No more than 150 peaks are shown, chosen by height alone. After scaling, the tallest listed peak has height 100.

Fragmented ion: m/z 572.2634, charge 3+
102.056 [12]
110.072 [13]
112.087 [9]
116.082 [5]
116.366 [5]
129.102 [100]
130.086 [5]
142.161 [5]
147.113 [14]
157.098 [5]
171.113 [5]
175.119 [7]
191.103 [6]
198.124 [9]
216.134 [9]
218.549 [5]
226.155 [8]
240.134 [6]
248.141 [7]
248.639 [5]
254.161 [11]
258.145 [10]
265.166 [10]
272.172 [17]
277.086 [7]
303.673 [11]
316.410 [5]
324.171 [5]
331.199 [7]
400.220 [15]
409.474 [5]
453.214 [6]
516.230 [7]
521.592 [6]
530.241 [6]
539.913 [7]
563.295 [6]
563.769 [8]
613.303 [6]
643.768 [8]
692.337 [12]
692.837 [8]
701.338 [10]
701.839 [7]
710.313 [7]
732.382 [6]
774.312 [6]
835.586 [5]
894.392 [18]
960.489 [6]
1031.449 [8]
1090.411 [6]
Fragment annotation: none made
Likeliest peptide: unidentified

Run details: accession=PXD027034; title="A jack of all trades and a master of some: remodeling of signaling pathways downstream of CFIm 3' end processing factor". Taxonomy: Homo sapiens. Experimental condition: material: cultured cells (cell line). Acquired on Q Exactive HF.